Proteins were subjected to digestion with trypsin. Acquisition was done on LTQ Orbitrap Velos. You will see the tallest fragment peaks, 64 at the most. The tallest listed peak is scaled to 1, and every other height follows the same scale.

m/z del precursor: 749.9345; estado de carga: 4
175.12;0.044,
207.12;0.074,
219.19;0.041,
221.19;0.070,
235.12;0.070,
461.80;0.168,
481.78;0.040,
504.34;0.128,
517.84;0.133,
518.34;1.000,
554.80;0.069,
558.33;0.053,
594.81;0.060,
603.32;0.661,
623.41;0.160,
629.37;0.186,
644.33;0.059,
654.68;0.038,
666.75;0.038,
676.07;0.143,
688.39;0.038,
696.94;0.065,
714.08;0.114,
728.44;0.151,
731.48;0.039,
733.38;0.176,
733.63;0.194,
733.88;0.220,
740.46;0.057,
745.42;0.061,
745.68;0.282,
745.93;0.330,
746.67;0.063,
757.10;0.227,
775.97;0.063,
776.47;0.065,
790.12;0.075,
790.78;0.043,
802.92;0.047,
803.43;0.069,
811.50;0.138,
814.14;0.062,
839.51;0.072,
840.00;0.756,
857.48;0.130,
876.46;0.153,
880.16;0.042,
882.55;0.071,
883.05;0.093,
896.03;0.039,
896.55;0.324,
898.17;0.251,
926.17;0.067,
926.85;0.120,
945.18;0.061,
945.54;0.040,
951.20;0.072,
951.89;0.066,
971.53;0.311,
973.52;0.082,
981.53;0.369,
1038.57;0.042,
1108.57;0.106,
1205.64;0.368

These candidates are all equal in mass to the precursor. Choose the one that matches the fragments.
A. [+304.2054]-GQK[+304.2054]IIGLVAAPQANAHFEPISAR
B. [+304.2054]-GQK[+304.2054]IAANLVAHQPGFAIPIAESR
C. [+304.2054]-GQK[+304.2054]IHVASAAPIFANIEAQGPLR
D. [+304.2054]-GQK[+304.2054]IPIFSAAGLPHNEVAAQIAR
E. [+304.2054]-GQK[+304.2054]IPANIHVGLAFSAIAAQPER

(D)

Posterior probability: 99%
Ions assigned: 175.12 [y1], 207.12 [int PH-CO], 235.12 [int PH], 461.80 [b3++], 518.34 [b4++], 554.80 [y10++], 558.33 [y5], 594.81 [y11-NH3++], 603.32 [y11++], 623.41 [b6++], 629.37 [y6], 654.68 [y19+++], 676.07 [b14+++], 688.39 [y13++], 696.94 [b7++], 714.08 [b15+++], 728.44 [y7], 740.46 [b8++], 745.42 [parent-H2O++++], 745.68 [parent-NH3++++], 745.93 [parent-NH3++++ isotope], 757.10 [b16+++], 775.97 [b9++], 776.47 [b9++ isotope], 790.12 [b17+++], 802.92 [y16++], 811.50 [b10++], 840.00 [b11++], 857.48 [y8], 876.46 [y17++], 880.16 [b20+++], 896.55 [b12++], 971.53 [y9], 981.53 [y19++], 1108.57 [y10], 1205.64 [y11]